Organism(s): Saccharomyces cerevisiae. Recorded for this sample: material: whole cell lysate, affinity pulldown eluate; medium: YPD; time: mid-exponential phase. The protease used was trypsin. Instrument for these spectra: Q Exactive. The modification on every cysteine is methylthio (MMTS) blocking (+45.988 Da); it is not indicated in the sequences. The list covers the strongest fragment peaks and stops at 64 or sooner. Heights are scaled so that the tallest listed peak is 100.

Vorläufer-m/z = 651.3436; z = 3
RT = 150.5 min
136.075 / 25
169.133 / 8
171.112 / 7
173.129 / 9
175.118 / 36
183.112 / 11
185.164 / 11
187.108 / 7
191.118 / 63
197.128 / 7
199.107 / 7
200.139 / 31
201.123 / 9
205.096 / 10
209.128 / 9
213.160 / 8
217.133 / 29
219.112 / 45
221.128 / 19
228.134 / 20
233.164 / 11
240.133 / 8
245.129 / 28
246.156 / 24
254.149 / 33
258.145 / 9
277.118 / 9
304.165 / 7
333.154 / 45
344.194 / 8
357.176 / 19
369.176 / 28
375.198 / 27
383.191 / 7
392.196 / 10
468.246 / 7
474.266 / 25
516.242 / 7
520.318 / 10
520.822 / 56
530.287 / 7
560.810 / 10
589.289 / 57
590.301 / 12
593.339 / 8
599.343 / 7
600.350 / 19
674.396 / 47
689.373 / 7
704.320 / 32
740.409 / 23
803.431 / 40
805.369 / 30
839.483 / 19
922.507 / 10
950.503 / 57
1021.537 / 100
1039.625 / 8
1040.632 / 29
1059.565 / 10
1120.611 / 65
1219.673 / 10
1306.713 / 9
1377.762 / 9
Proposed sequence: FANLEASVVAFEGSINKR [confident, 99%]
Modified residues: none
Monoisotopic mass: 1951.0163 Da
Intensity explained: 52%
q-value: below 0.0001
Precursor neutral mass: 1951.009 Da
Order not fixed by the main ion series: F1-A2, L4-E5, G13-I15, N16-K17
Peak identities:
  171.112 internal VA
  173.129 internal SI-CO
  175.118 y1
  183.112 internal SI-H2O
  187.108 internal SV
  191.118 a2
  200.139 internal NL-CO
  201.123 internal SI
  209.128 y3++
  219.112 b2
  228.134 internal NL
  240.133 internal ASV-H2O
  258.145 internal ASV
  277.118 internal FE
  333.154 b3
  357.176 internal NLE
  560.810 y10++
  600.350 y5-NH3
  674.396 y6
  689.373 y13++
  803.431 y7
  950.503 y8
  1021.537 y9
  1120.611 y10
  1219.673 y11
  1306.713 y12
  1377.762 y13